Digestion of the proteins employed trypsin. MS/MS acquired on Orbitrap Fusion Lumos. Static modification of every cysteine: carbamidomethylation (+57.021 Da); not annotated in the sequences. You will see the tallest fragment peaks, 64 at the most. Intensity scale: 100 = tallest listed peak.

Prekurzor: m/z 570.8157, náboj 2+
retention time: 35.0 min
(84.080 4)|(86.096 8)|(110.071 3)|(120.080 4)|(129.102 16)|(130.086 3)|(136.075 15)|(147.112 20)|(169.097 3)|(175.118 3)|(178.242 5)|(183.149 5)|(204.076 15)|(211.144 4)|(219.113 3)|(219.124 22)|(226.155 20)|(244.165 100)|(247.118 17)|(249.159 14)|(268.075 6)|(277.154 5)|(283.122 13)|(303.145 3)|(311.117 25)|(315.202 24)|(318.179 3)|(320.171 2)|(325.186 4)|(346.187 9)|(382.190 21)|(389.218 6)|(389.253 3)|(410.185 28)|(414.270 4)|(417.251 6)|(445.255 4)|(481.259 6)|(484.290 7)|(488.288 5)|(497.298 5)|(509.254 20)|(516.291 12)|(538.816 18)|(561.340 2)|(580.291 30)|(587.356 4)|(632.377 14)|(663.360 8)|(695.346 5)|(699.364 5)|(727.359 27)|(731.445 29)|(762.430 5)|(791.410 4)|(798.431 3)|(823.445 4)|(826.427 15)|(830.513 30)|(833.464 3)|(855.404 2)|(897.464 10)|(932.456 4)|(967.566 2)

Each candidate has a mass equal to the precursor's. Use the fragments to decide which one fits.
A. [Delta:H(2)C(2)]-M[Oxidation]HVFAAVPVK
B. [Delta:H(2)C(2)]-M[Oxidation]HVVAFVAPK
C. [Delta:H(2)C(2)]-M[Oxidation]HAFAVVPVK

B
Counting the matched b and y ions gives 7 for A, 17 for B and 5 for C.

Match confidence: probable, 90%
Fragment assignments: 147.112: y1+; 244.165: y2+; 315.202: y3+; 414.270: y4+; 561.340: y5+; 632.377: y6+; 731.445: y7+; 830.513: y8+; 967.566: y9+; 484.290: y9++; 311.117: b2+; 410.185: b3+; 509.254: b4+; 580.291: b5+; 727.359: b6+; 826.427: b7+; 897.464: b8+; 129.102: y1-H2O+; 130.086: y1-NH3+; 226.155: y2-H2O+; 247.118: b2-CH4SO+; 346.187: b3-CH4SO+; 445.255: b4-CH4SO+; 516.291: b5-CH4SO+; 663.360: b6-CH4SO+; 762.430: b7-CH4SO+; 833.464: b8-CH4SO+; 283.122: a2+; 382.190: a3+; 481.259: a4+; 699.364: a6+; 798.431: a7+; 538.816: precursor-CH4SO++; 169.097: int. AP; 219.113: int. AF; 318.179: int. VAF; 389.218: int. AFVA; 417.251: int. VVAF; 84.080: immonium K-NH3; 110.071: immonium H; 120.080: immonium F